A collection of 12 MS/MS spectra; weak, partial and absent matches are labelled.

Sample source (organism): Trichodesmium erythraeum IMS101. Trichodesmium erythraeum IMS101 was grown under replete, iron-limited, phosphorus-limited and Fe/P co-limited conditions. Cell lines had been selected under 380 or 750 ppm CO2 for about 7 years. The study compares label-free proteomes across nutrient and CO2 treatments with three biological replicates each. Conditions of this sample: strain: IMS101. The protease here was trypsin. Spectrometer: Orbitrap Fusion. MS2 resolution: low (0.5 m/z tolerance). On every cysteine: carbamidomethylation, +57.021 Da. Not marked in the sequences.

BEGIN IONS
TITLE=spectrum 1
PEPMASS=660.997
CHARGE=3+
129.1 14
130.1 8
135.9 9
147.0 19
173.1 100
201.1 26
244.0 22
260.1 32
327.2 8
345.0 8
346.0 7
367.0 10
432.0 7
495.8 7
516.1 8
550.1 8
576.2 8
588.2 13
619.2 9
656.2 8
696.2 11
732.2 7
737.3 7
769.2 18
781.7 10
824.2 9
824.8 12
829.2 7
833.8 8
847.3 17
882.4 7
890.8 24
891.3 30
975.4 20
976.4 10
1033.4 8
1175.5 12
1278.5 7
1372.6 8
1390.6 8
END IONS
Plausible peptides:
* TVN(deam)QFSQSIKDLEDDLK (0.55)
* TVNQ(deam)FSQSIKDLEDDLK (0.35)
The doubt is over which residue is modified.
Protein: Rho termination factor-like (Tery_0149, Q11A30); Location: 25-41
Peak identities for the first candidate: y1 at 147.0 | y2 at 260.1 | y5 at 619.2 | y6 at 732.2 | y7 at 847.3 | y8 at 975.4 | y10 at 1175.5 | y10^2+ at 588.2 | y12 at 1390.6 | y12^2+ at 696.2 | y13^2+ at 769.2 | y14^2+ at 833.8 | y15^2+ at 891.3 | b2 at 201.1 | y1-H2O at 129.1 | y7-H2O at 829.2 | y12-H2O at 1372.6 | y14-H2O^2+ at 824.2 | b13-H2O^2+ at 737.3 | a2 at 173.1 | y8 iso1 at 976.4

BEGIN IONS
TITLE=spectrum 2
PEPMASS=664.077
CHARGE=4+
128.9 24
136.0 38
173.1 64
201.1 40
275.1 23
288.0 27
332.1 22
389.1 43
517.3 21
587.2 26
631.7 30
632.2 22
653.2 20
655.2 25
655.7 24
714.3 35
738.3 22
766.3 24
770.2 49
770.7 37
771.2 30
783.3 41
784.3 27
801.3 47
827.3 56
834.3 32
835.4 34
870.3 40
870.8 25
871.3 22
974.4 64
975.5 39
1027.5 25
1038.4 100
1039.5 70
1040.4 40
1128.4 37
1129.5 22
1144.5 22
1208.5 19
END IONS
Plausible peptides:
* IDKDNQSISITDN(deam)GIGM(ox)TTDEIKK (0.85)
Calculated monoisotopic mass: 2652.2800 Da; Protein: ATP-binding region, ATPase-like (Tery_4127, Q10X89); Location: 69-92
Peak identities: y2 at 275.1 | y4 at 517.3 | y5 at 632.2 | y7 at 834.3 | y9 at 1038.4 | y11 at 1208.5 | y14^2+ at 770.2 | y15^2+ at 827.3 | y16^2+ at 870.3 | y21^3+ at 766.3 | b6 at 714.3 | b7 at 801.3 | y12-H2O^2+ at 653.2 | b7-H2O at 783.3 | a2 at 201.1 | y9 iso1 at 1039.5

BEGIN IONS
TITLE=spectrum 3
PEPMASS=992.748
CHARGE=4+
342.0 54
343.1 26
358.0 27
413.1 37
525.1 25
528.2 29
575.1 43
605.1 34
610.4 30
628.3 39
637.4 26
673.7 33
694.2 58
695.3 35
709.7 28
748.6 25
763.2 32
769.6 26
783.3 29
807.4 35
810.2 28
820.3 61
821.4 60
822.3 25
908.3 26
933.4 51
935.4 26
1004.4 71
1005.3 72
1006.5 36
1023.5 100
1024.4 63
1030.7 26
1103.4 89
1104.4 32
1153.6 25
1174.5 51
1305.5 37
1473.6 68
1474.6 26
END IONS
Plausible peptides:
* LSHDQLLTDPDEAVQFVEQTQVDALAVAIGTSHGAYK at M+1 (0.40)
* LSHDQLLTDPDEAVQFVEQ(deam)TQVDALAVAIGTSHGAYK (0.25)
* LSHDQLLTDPDEAVQFVEQTQ(deam)VDALAVAIGTSHGAYK (0.20)
Protein: Fructose-1,6-bisphosphate aldolase (Tery_4099, Q10XB7); Location: 166-202
Peak identities for the first candidate: y5 at 575.1 | y7 at 763.2 | y8 at 820.3 | y9 at 933.4 | y10 at 1004.4 | y11 at 1103.4 | y12 at 1174.5 | y15 at 1473.6 | y22^2+ at 1153.6 | b6 at 694.2 | b7 at 807.4 | b8 at 908.3 | b9 at 1023.5 | b23^2+ at 1305.5 | b9 iso1 at 1024.4 | y11 iso1 at 1104.4 | y15 iso1 at 1474.6

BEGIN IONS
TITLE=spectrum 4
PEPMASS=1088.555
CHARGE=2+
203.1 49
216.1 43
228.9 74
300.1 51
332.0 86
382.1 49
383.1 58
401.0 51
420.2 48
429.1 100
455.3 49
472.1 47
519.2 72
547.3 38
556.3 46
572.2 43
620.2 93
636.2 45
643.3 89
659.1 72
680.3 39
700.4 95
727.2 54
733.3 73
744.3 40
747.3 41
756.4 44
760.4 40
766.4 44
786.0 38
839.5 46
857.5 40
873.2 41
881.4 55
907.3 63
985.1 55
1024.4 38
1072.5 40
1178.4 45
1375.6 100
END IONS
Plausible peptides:
* VMPMAEAAPLGDLFITVTGN(deam)K (0.85)
Calculated monoisotopic mass: 2175.0956 Da; Protein: Adenosylhomocysteinase (ahcY, Q111K6); Location: 260-280
Peak identities: y4 at 420.2 | y5 at 519.2 | y6 at 620.2 | y7 at 733.3 | y13 at 1375.6 | b6 at 659.1 | a2 at 203.1 | a3 at 300.1

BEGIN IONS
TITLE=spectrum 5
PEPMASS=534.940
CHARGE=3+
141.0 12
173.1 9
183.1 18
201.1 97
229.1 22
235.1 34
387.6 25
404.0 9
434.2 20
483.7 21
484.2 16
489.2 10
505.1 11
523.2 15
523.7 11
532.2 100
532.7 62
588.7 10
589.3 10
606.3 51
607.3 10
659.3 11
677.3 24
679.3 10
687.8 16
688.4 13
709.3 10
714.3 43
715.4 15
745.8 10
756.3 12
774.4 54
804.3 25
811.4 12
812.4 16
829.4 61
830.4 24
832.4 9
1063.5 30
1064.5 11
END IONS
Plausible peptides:
* DITPIPHN(deam)GCRPPK (0.40)
Peak identities: y6 at 714.3 | y7 at 829.4 | y8^2+ at 483.7 | y9 at 1063.5 | y9^2+ at 532.2 | y10^2+ at 589.3 | y12^2+ at 687.8 | b2 at 229.1 | b7 at 774.4 | b7^2+ at 387.6 | a2 at 201.1 | y12-NH3^2+ or y12-H2O^2+ at 679.3 | y6 iso1 at 715.4 | y7 iso1 at 830.4 | y9 iso1 at 1064.5

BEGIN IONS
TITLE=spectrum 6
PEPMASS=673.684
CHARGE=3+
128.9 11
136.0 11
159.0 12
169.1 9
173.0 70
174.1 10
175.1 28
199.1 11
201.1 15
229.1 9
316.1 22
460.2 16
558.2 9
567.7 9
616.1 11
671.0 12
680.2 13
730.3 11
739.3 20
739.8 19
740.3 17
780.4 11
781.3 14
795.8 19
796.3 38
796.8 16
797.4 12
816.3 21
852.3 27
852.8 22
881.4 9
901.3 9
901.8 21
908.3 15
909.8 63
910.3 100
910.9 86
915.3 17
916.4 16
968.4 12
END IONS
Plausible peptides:
* TVDLIESQPVVENLIGDR + a sodium ion in place of a proton (+21.982 Da) (site open) (0.90)
Protein: Ribosome hibernation promoting factor (hpf, Q10ZL6); Location: 107-124
Peak identities: y1 at 175.1 | y4 at 460.2 | y7 at 816.3 | y8 at 915.3 | y13^2+ at 739.3 | y14^2+ at 796.3 | y15^2+ at 852.3 | y16^2+ at 910.3 | b2 at 201.1 | b3 at 316.1 | b7 at 780.4 | b8 at 908.3 | a2 at 173.0

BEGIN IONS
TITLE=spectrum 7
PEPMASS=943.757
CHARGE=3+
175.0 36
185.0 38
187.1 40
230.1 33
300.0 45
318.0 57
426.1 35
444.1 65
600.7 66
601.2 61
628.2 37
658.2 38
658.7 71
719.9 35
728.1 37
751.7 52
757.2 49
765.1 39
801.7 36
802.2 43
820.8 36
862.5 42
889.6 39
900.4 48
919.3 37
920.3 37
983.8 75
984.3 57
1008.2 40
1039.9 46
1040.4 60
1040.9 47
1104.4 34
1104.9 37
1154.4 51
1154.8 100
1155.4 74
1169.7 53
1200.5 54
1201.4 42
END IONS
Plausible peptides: unidentified

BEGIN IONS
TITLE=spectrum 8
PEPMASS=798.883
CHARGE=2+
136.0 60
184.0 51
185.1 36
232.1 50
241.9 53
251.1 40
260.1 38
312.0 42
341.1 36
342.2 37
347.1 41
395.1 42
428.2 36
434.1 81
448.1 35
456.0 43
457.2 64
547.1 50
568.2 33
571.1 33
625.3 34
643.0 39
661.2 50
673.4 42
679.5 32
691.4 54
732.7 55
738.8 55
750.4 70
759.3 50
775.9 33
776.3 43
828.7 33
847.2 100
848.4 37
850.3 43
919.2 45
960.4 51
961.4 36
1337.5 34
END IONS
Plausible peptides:
* QMVDYLAN(deam)NLSEAK (0.80)
* QMVDYLANN(deam)LSEAK (0.20)
The doubt is over which residue is modified.
Protein: Peptidase S8 and S53, subtilisin, kexin, sedolisin (Tery_2362, Q112J2); Location: 433-446
Peak identities for the first candidate: y3 at 347.1 | y4 at 434.1 | y5 at 547.1 | y6 at 661.2 | y7 at 776.3 | y8 at 847.2 | y9 at 960.4 | y12 at 1337.5 | b2 at 260.1 | b6 at 750.4 | b2-H2O at 241.9 | b3-H2O at 341.1 | b4-H2O at 456.0 | a2 at 232.1 | imm. Y at 136.0 | y8 iso1 at 848.4 | y9 iso1 at 961.4

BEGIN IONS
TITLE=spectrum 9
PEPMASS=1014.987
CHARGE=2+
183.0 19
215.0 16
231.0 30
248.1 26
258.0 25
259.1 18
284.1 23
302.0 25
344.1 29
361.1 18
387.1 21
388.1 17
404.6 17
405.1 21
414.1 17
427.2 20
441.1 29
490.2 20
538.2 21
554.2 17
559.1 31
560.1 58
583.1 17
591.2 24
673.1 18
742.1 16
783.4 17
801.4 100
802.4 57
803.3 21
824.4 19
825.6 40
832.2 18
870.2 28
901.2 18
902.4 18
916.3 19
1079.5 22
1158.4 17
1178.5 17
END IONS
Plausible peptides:
* QFEGDICVYDPLTELTK at M+1 (0.99)
Calculated monoisotopic mass: 2026.9558 Da; Protein: Methionine synthase (Tery_1073, Q116Y2); Location: 604-620
Peak identities: y2 at 248.1 | y3 at 361.1 | y4 at 490.2 | y5 at 591.2 | y7 at 801.4 | y8 at 916.3 | y9 at 1079.5 | y10 at 1178.5 | b3 at 405.1 | y2-NH3 at 231.0 | y3-NH3 at 344.1 | y7-H2O at 783.4 | b2-H2O at 258.0 | b3-H2O at 387.1 | b5-H2O at 559.1 | b5-NH3 at 560.1 | b6-NH3 at 673.1 | b7-H2O at 832.2 | y7 iso1 at 802.4

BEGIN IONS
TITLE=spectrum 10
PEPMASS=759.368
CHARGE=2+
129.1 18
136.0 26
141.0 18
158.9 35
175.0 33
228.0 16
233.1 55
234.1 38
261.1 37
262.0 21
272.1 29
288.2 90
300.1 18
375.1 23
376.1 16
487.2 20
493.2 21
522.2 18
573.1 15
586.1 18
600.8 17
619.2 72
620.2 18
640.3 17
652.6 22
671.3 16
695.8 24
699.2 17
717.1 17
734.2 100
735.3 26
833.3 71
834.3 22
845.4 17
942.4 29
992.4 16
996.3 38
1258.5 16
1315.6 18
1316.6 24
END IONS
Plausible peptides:
* FLNFYVN(deam)SEDIR (0.95)
Calculated monoisotopic mass: 1516.7198 Da; Protein: MoaD family protein (Tery_4349, Q10WN3); Location: 56-67
Peak identities: y1 at 175.0 | y2 at 288.2 | y5 at 619.2 | y6 at 734.2 | y7 at 833.3 | y8 at 996.3 | b2 at 261.1 | b3 at 375.1 | b4 at 522.2 | y6-NH3 at 717.1 | a2 at 233.1 | imm. Y at 136.0 | y5 iso1 at 620.2 | y6 iso1 at 735.3 | y7 iso1 at 834.3

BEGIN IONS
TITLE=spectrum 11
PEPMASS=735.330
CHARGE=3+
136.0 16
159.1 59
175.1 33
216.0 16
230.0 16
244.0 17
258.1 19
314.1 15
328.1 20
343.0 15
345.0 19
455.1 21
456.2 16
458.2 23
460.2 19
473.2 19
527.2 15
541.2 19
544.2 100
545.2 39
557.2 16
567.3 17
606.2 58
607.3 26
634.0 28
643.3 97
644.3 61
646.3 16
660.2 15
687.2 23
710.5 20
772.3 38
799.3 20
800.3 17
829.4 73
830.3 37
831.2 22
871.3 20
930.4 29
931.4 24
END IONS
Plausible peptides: no peptide assigned

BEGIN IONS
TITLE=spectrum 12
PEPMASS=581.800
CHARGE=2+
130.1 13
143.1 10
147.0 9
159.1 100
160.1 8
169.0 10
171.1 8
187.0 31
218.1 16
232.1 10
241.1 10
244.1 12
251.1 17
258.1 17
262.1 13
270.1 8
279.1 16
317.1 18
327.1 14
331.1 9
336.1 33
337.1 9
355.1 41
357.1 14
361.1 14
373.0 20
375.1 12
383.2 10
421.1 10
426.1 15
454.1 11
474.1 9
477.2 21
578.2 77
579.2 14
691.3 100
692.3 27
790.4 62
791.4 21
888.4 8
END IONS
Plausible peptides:
* EGWVLTCVAK (0.99)
Calculated monoisotopic mass: 1161.5852 Da; Protein: Ferredoxin (2Fe-2S) (Tery_0914, Q117L1); Location: 72-81
Peak identities: y1 at 147.0 | y2 at 218.1 | y3 at 317.1 | y4 at 477.2 | y5 at 578.2 | y6 at 691.3 | y7 at 790.4 | b2 at 187.0 | b3 at 373.0 | b2-H2O at 169.0 | b3-H2O at 355.1 | b4-H2O at 454.1 | imm. W at 159.1 | y5 iso1 at 579.2 | y6 iso1 at 692.3 | y7 iso1 at 791.4